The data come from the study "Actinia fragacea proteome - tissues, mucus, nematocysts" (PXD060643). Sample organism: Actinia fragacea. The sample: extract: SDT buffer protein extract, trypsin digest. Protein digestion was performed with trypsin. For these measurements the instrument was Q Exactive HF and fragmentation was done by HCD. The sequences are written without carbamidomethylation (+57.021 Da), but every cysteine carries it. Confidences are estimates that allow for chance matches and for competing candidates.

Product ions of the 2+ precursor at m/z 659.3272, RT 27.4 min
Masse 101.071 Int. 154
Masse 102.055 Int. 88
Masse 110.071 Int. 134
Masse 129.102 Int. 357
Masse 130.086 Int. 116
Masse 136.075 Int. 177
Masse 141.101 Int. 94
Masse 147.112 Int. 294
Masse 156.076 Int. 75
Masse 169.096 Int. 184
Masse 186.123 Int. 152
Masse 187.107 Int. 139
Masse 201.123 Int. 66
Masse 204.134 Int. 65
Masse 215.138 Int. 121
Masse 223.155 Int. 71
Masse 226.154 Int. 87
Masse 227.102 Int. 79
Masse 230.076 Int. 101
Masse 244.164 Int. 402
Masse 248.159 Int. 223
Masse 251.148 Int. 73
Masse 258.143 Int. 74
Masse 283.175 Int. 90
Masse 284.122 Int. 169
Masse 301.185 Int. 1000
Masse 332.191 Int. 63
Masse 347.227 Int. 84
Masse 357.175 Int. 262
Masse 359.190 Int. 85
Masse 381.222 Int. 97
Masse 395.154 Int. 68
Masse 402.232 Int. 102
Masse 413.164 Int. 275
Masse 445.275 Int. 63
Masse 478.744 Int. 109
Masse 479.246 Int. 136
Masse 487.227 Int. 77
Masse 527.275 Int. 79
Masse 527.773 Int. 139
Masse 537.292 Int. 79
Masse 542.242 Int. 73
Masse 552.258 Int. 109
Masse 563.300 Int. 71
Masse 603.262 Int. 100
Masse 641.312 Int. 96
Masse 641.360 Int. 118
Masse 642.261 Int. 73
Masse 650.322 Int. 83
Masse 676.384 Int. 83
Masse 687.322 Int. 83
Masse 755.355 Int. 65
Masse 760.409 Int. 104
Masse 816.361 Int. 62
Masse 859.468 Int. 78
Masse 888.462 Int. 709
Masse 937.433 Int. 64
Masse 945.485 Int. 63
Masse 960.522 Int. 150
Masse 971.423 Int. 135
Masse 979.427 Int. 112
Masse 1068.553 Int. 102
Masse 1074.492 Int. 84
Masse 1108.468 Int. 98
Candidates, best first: {"DNQTVEHLHPK": 0.99}
PTMs: none | Matched intensity: 27% | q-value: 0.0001 | Source protein: Gelsolin-like protein 1 isoform X1 (LOC116300252, A0A6P8IE70) | Measured neutral mass: 1316.640 Da | Specificity: one end was not made by the enzyme
Identified fragments:
- y2, 244.164
- y1-H2O, 129.102
- y1, 147.112
- Imm-Q, 101.071
- y8, 960.522
- Imm-H, 110.071
- y1-NH3, 130.086
- y6, 760.409
- b2, 230.076
- y3, 381.222
- Imm-E, 102.055
- y2-H2O, 226.154
- b9, 1074.492
- precursor-H2O 2+, 650.322
- y7, 859.468
- b8, 937.433